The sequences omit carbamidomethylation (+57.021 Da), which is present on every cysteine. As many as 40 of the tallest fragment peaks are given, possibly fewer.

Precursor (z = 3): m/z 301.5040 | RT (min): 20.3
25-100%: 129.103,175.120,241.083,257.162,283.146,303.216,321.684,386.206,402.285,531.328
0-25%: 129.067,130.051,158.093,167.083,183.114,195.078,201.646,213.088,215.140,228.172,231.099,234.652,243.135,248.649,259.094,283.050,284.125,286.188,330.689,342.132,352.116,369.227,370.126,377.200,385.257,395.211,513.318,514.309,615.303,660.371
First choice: LEEEVKR (prob. 0.99)
PTMs: none; Molecular formula: C38H67N11O14; Precursor mass error: +3.6 ppm; Explained intensity: 76%; Cleavages seen: 6 of 6; Source protein: GTPase IMAP family member 8 (GIMAP8, Q8ND71); Location: 510-516; Residues the ladder does not order: none
Peak assignments: [(158.093, "y1-NH3"), (175.120, "y1"), (201.646, "y3^2"), (215.140, "a2"), (228.172, "internal VK"), (231.099, "internal EE-CO"), (241.083, "internal EE-H2O"), (243.135, "b2"), (257.162, "y4-H2O^2"), (259.094, "internal EE"), (286.188, "y2-NH3"), (303.216, "y2"), (321.684, "y5-H2O^2"), (330.689, "y5^2"), (385.257, "y3-NH3"), (386.206, "y6-H2O^2"), (395.211, "y6^2"), (402.285, "y3"), (513.318, "y4-H2O"), (531.328, "y4"), (660.371, "y5")]

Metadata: The sample under study is from Homo sapiens. Digested with trypsin. Fragmentation = HCD.